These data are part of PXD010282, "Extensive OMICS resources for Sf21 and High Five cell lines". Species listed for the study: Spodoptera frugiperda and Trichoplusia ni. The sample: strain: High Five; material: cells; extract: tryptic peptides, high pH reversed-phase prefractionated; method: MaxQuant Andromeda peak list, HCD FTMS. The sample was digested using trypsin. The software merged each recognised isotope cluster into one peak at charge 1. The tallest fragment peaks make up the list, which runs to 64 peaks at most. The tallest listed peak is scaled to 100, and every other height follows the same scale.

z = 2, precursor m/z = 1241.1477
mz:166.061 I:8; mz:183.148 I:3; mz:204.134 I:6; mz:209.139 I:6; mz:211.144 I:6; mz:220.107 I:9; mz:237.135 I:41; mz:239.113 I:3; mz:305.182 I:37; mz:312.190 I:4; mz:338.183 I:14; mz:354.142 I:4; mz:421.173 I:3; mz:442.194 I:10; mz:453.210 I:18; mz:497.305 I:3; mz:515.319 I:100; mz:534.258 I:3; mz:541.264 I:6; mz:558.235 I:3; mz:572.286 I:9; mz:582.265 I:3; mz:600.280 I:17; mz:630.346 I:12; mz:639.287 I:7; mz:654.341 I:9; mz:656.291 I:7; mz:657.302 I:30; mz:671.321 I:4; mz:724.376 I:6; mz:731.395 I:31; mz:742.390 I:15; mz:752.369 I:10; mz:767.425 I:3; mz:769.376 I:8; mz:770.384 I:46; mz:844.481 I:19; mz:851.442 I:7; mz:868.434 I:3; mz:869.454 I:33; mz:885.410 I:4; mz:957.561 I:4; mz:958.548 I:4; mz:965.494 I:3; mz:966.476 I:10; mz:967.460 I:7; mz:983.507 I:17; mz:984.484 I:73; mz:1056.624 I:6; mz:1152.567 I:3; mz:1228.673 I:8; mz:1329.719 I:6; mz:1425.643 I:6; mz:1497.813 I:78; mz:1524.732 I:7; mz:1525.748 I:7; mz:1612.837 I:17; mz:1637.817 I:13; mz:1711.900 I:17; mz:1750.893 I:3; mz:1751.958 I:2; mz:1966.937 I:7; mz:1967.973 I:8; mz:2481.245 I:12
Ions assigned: y2 204.134, y3 305.182, y5 515.319, y6 630.346, y7 731.395, y8 844.481, y9 957.561, y10 1056.624, y12 1228.673, y13 1329.719, y15 1497.813, y16 1612.837, y17 1711.900, b2 237.135, b3 338.183, b4 453.210, b5 600.280, b6 657.302, b7 770.384, b8 869.454, b9 984.484, b11 1152.567, b15 1524.732, b16 1637.817, b17 1750.893, y5-H2O 497.305, b5-H2O 582.265, b6-H2O 639.287, b7-H2O 752.369, b8-H2O 851.442, b9-H2O 966.476, a2 209.139, a5 572.286, a7 742.390, internal PI-CO 183.148, internal PI 211.144, internal HT 239.113, internal PIT 312.190, internal HTD 354.142, internal TDFG 421.173, internal PATGD 442.194, internal PATGDV 541.264, b15 isotope 1525.748
Ranking:
1. VHTDFGIVDPATGDVIITDPITGK | firm
Calculated mass: 2480.2799 Da
Mass error: +0.4 ppm
Explained intensity: 85%
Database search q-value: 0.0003
Protein match: Protein 4.1 homolog isoform X1 (LOC113494423, A0A7E5VJS5)
Location: 1145-1168
Species: Trichoplusia ni